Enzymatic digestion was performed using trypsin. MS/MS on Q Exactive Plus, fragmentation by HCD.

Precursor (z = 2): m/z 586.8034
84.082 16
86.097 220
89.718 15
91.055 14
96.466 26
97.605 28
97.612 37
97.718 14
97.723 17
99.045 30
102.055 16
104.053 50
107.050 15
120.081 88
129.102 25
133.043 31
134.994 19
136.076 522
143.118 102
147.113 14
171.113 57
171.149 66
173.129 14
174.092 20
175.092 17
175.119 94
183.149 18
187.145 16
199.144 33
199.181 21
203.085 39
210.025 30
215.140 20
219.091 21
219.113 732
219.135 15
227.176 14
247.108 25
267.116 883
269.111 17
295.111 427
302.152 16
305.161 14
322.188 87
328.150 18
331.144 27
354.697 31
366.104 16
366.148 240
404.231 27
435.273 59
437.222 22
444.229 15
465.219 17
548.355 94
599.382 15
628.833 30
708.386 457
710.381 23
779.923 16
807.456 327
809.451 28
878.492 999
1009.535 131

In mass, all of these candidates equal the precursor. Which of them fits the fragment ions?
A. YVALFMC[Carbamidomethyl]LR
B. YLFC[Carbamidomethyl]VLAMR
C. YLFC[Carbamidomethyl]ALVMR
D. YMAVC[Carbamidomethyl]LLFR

D - YMAVC[Carbamidomethyl]LLFR. Matched b and y ion counts: 2 for A, 2 for B, 2 for C and 13 for D.

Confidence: 99%
Annotated peaks: 86.097 (imm. L/I), 104.053 (imm. M), 120.081 (imm. F), 133.043 (imm. C(cam)), 136.076 (imm. Y), 143.118 (int AV-CO), 171.113 (int AV), 175.092 (int MA-CO), 175.119 (y1), 199.181 (int LL-CO), 203.085 (int MA), 227.176 (int LL), 267.116 (a2), 295.111 (b2), 302.152 (int MAV), 305.161 (y2-NH3), 322.188 (y2), 331.144 (int AVC[Carbamidomethyl]), 354.697 (y5++), 366.148 (b3), 404.231 (y6++), 435.273 (y3), 437.222 (a4), 444.229 (int AVC[Carbamidomethyl]L), 465.219 (b4), 548.355 (y4), 708.386 (y5), 807.456 (y6), 878.492 (y7), 1009.535 (y8)